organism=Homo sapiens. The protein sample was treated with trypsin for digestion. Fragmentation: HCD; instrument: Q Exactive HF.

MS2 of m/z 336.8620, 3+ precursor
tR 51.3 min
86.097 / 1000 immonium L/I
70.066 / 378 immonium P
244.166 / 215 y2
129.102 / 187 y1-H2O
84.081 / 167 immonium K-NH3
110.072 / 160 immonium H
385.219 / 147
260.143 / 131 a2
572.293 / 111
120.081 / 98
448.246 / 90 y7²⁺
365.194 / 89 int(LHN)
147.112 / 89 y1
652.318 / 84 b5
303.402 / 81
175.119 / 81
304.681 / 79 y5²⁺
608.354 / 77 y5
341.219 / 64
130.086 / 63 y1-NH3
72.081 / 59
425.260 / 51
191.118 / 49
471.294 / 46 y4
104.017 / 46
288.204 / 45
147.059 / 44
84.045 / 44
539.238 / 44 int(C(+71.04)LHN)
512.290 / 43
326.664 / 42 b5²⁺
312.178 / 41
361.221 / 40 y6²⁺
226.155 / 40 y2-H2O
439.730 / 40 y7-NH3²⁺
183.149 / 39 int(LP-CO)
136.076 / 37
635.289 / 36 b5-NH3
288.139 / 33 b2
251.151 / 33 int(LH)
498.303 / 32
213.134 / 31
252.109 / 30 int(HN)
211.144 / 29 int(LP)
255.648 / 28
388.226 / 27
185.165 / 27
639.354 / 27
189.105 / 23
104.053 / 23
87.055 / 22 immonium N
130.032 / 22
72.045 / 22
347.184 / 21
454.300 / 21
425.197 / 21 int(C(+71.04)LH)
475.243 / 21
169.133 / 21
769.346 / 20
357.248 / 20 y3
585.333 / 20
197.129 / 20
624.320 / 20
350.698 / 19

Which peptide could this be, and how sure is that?
LC(+71.04)LHNLPK
Confidence: 0.90